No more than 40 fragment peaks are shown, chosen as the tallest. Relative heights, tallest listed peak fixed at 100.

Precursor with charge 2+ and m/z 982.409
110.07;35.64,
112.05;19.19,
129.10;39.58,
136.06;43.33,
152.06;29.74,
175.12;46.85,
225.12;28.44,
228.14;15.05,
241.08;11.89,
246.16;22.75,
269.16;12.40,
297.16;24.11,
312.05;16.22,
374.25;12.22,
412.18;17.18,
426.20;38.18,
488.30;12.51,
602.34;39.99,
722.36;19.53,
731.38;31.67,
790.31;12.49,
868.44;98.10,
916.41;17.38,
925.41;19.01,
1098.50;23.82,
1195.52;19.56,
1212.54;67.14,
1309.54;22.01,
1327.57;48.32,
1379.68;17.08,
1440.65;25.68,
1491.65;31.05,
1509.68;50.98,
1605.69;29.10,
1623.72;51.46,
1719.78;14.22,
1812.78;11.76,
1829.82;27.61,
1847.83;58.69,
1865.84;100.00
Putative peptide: (+42.01)-SLNS(+79.97)LDNDDHENNKAR (highly likely, 85%); else (+42.01)-S(+79.97)LNSLDNDDHENNKAR (less likely, 15%)
Positional isomers that this scan does not fully resolve.
Mods: acetylation on the N-terminus and phosphorylation on S4
Elemental formula: C74H119N26O35P
Monoisotopic mass: 1962.8069 Da
Bond coverage: 11 of 15
Protein's organism: Exaiptasia diaphana
Ions assigned for the first candidate:
m/z 175.12: y1
m/z 246.16: y2
m/z 374.25: y3
m/z 488.30: y4
m/z 602.34: y5
m/z 731.38: y6
m/z 868.44: y7
m/z 1098.50: y9
m/z 1212.54: y10
m/z 1327.57: y11
m/z 1440.65: y12
m/z 1195.52: y10-NH3
m/z 1509.68: y13-H3PO4
m/z 1623.72: y14-H3PO4
m/z 225.12: b2-H2O
m/z 426.20: b4-H3PO4
m/z 228.14: internal LN
m/z 110.07: imm. H

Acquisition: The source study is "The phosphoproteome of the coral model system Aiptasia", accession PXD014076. The sample material stems from Exaiptasia diaphana. Sample conditions: material: whole anemones; extract: TiO2 phosphopeptide enrichment after high pH fractionation. Proteolysis was carried out with trypsin. The software merged each recognised isotope cluster into one peak at charge 1.